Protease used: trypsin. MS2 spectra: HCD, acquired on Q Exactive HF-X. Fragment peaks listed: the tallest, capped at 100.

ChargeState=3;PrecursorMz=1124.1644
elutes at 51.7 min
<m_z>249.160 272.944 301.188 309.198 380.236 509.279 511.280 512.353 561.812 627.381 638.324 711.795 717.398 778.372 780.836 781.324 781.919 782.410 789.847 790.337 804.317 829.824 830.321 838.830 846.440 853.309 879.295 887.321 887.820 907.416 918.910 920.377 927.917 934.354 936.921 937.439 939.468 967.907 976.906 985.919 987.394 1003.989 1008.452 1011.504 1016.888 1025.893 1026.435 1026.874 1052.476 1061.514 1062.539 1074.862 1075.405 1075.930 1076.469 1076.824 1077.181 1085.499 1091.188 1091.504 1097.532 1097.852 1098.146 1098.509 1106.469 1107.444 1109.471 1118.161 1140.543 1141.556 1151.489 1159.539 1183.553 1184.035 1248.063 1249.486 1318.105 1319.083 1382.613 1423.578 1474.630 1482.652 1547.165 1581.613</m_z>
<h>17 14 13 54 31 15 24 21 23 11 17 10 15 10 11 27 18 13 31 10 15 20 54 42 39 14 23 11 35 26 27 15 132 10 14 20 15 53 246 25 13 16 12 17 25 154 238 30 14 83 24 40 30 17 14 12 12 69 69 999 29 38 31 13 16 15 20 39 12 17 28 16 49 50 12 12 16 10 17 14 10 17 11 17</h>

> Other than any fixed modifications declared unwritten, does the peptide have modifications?
Yes, modified as follows: a heavy SILAC label on R1, a heavy SILAC label on R2, phosphorylation on S25 and a heavy SILAC label on R31.

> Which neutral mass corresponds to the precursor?
By the relation M = (m/z − 1.00728) × 3, M is 3369.471 Da.

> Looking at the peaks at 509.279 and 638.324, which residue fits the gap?
The peaks are 129.045 apart, matching glutamate (E) with residue mass 129.043.

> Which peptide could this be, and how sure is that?
1. R[Label:13C(6)]R[Label:13C(6)]PGASPTGETPTIEEGEEDEDEAS[Phospho]EAEGAR[Label:13C(6)] (prob. 0.99)

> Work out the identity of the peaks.
309.198	y3
509.279	y5
511.280	b10²⁺
561.812	b11²⁺
638.324	y6
717.398	b14²⁺
778.372	y8-H3PO4
781.919	b15²⁺
846.440	b16²⁺
907.416	y9-H3PO4
939.468	b18²⁺
976.906	y18-H3PO4²⁺
987.394	y9-H2O
1003.989	b19²⁺
1016.888	y18-H2O²⁺
1025.893	y18²⁺
1061.514	b20²⁺
1075.930	y20-H3PO4²⁺
1091.504	parent-H3PO4³⁺
1118.161	parent-H2O³⁺
1151.489	y11-H3PO4
1183.553	b22²⁺
1248.063	b23²⁺
1249.486	y11
1318.105	b25-H3PO4²⁺
1382.613	b26-H3PO4²⁺
1474.630	y29-H3PO4²⁺
1482.652	b28-H3PO4²⁺
1581.613	y15-H3PO4

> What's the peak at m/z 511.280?
The annotation at m/z 511.280 is b10²⁺, which stands for the first 10 residues (RRPGASPTGE), charge 2+.

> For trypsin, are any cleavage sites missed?
There are none.

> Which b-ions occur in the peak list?
b10, b11, b14, b15, b16, b18, b19, b20, b22 and b23.